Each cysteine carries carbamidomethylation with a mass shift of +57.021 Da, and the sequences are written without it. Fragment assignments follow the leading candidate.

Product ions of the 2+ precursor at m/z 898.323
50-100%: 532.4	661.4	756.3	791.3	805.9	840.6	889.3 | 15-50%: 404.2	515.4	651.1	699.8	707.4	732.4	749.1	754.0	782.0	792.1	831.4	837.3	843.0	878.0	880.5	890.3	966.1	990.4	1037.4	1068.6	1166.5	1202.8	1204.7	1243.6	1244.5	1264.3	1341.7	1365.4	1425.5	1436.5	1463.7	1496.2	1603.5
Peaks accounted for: {"y14-H3PO4(2+)": 756.3, "prec-H2O(2+)": 889.3, "y6": 661.4, "y5": 532.4, "y7": 732.4, "b14-H3PO4": 1436.5, "b11-H3PO4": 1166.5, "y13-H3PO4(2+)": 699.8, "y4": 404.2, "b13": 1463.7, "b9-H3PO4": 966.1, "b13-H3PO4": 1365.4, "b11": 1264.3, "y13": 1496.2, "b15-H2O": 1603.5, "y13(2+)": 749.1, "b10-H3PO4": 1037.4, "y9": 990.4, "y12-H3PO4": 1341.7, "b8-H3PO4": 837.3}
Potential peptides:
1. ADIGS(ph)S(ph)DEEAEQAASR 0.99
Mods: phosphorylation on S5 and phosphorylation on S6; Elemental formula: C63H104N20O37P2; Share of listed intensity explained: 55%; Bond coverage: 7 of 15; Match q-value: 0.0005; Observed mass: 1794.631 Da

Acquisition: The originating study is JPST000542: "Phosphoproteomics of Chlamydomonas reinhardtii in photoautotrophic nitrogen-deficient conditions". Conditions of this sample: organism: Chlamydomonas reinhardtii; material: cells; genotype: wild type; medium: photoautotrophic, nitrogen-deficient, air with 5% CO2. The digestion used trypsin. The measurements were made on LTQ Orbitrap. Low-resolution MS/MS; allow 0.5 m/z on fragment masses.